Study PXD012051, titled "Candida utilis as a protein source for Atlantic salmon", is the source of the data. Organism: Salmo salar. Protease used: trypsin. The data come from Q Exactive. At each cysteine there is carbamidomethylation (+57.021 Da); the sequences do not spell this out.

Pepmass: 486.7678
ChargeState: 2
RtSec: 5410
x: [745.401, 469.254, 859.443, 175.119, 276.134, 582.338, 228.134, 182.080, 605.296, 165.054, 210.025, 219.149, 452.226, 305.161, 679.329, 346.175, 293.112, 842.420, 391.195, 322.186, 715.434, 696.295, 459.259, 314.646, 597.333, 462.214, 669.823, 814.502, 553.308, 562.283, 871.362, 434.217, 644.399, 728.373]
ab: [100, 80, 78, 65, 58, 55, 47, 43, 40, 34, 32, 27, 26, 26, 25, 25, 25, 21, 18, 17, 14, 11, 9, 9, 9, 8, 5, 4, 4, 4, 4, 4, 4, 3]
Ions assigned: y5 at 745.40; y3 at 469.25; y6 at 859.44; y1 at 175.12; y4 at 582.34; b2 at 228.13; y3-17 at 452.23; y2-17 at 305.16; y6-17 at 842.42; b3 at 391.20; y2 at 322.19; y5-17 at 728.37
ID: INYIFFR
Posterior probability: 0.99
Mods: none
Precursor mass error: -1.9 ppm
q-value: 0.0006
Protein match: Alpha-1-antitrypsin homolog (LOC106608112, A0A1S3SAE4)
Residues: 217-223
Species: Salmo salar
Cleavage: one end was not made by the enzyme